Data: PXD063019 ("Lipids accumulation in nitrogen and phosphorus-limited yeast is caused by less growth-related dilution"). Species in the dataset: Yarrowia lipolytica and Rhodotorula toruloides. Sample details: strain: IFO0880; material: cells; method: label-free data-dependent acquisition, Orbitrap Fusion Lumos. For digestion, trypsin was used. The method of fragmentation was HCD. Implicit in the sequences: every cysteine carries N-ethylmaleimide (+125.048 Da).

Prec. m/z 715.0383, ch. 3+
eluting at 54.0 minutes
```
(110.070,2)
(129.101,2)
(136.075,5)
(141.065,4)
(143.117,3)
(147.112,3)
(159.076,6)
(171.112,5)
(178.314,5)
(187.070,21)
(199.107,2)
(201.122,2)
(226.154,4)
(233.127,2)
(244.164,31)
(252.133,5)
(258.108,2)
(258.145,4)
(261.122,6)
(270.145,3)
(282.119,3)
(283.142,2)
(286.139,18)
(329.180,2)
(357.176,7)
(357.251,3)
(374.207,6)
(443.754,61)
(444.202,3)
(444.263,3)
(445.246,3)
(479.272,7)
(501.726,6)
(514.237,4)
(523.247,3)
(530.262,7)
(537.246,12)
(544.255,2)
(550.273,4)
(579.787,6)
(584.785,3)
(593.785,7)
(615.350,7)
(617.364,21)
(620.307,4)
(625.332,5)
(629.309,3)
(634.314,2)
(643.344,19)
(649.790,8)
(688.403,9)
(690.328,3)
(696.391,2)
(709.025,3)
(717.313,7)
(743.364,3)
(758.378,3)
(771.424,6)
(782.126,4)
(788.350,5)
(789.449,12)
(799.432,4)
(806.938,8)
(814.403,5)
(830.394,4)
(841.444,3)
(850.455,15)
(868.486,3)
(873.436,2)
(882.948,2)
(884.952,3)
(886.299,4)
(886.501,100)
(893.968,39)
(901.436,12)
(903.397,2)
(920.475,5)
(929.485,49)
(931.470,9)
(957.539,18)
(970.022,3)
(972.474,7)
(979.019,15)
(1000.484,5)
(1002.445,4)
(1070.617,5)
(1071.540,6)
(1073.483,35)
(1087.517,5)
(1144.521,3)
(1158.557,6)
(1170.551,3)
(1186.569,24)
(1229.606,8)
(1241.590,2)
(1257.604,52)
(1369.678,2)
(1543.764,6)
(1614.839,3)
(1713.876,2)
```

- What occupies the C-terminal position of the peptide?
  Lysine, K.

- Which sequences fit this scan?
  #1 GEVASSADREALAPTAPYIPK	almost certain

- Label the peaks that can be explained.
  886.50 y8
443.75 y8^2+
1257.60 b13
929.49 y18^2+
893.97 y17^2+
1073.48 b11
244.16 y2
1186.57 b12
187.07 b2
617.36 y5
643.34 internal PTAPYI
286.14 b3
957.54 y9
850.46 y16^2+
979.02 y19^2+
789.45 y7
537.25 b11^2+
688.40 y6
806.94 y15^2+
1229.61 a13
530.26 internal PTAPY
357.18 b4
479.27 y9^2+
593.79 b12^2+
771.42 y14^2+
374.21 internal PYI
159.08 a2
501.73 b10^2+
261.12 internal PY
1070.62 y10
136.08 immonium Y
920.48 y18-H2O^2+
252.13 internal APT-H2O
171.11 internal VA
226.15 y2-H2O
620.31 b13-H2O^2+
1002.45 b10
258.15 a3
147.11 y1
270.15 internal APT
970.02 y19-H2O^2+
143.12 internal VA-CO
629.31 b13^2+
868.49 y8-H2O
841.44 y16-H2O^2+
357.25 y3
584.79 b12-H2O^2+
445.25 internal APYI
329.18 a4
199.11 internal PT
233.13 internal PY-CO
129.10 y1-H2O

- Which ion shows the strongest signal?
  m/z 886.501 = y8; the last 8 residues (PTAPYIPK), charge 1+.

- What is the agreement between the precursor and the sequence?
  The error is -1.2 ppm, given a calculated m/z of 715.0392.